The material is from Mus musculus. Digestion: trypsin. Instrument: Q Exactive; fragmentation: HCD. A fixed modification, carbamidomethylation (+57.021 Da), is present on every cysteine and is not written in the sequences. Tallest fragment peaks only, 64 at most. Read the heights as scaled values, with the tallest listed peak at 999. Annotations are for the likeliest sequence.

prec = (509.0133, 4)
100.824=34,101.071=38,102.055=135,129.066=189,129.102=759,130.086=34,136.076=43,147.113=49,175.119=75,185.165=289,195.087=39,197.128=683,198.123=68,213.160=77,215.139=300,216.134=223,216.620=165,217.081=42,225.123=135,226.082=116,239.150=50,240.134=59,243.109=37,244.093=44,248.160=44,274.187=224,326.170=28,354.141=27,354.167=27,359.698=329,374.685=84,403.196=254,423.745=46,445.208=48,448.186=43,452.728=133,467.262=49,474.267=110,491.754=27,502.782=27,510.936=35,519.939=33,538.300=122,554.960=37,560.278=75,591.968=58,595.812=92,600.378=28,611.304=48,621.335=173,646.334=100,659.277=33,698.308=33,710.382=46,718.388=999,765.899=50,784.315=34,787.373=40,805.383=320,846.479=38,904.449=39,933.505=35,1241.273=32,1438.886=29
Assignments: 175.119: y1 | 274.187: y2 | 474.267: y4 | 621.335: y5 | 718.388: y6 | 359.698: y6++ | 846.479: y7 | 423.745: y7++ | 467.262: y8++ | 502.782: y9++ | 538.300: y10++ | 595.812: y11++ | 646.334: y12++ | 710.382: y13++ | 765.899: y14-NH3++ | 225.123: b2-H2O | 354.167: b3-H2O | 102.055: a1 | 215.139: a2 | 198.123: int(SK-H2O) | 216.134: int(SK) | 217.081: int(TD) | 226.082: int(EN-H2O) | 243.109: int(NQ) | 244.093: int(EN) | 445.208: int(PFAE) | 101.071: imm(Q)
Interpretation: EIENQKTDAASKPFAEVR
How sure: 99%
Other candidates: none
PTMs: none
Theoretical neutral mass: 2032.0225 Da
Mass error: +0.8 ppm
Explained intensity: 48%
Bond coverage: 12 of 17
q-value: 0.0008
Taxon: Mus musculus
Order taken from the database: E1-Q5, A15-E16